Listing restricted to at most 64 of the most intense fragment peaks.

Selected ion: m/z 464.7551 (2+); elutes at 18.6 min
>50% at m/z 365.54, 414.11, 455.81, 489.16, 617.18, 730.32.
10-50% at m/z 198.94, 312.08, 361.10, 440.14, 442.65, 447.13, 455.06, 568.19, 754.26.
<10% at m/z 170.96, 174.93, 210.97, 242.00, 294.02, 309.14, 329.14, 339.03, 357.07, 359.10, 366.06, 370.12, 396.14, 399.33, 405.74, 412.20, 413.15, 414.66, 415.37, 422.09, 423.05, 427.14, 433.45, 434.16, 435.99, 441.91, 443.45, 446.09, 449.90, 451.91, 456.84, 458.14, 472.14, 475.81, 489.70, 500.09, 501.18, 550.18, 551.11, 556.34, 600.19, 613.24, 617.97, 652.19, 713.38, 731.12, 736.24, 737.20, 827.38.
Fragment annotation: 170.96 [a2], 174.93 [y1], 198.94 [b2], 294.02 [b3-H2O], 312.08 [b3], 361.10 [y2], 365.54 [y5^2], 414.11 [y6^2], 422.09 [b4-H2O], 440.14 [b4], 455.81 [precursor-H2O^2], 489.16 [y3], 550.18 [b5-H2O], 568.19 [b5], 600.19 [y4-NH3], 617.18 [y4], 730.32 [y5], 736.24 [b6-H2O], 754.26 [b6], 827.38 [y6]
First choice: TPLQQWR, probability 99%
Modified residues: none
Theoretical neutral mass: 927.4926 Da
Mass error: +3.2 ppm
Cleavages seen: 6 of 6
Termini: one end was not made by the enzyme
Order taken from the database: none

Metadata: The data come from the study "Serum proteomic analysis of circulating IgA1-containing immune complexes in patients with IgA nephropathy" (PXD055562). Material from Homo sapiens was analysed. The study asks which serum proteins travel with IgA1 in circulating immune complexes in IgA nephropathy. Serum IgA1 from patients and healthy controls was purified and separated by size exclusion chromatography into three molecular forms: immune complexes, polymeric IgA1 and monomeric IgA1. Each form was proteolytically digested and its proteome profiled by LC-MS. The enzyme used for digestion was trypsin. Instrument: LTQ Orbitrap Velos. Low-resolution MS/MS; allow 0.5 m/z on fragment masses.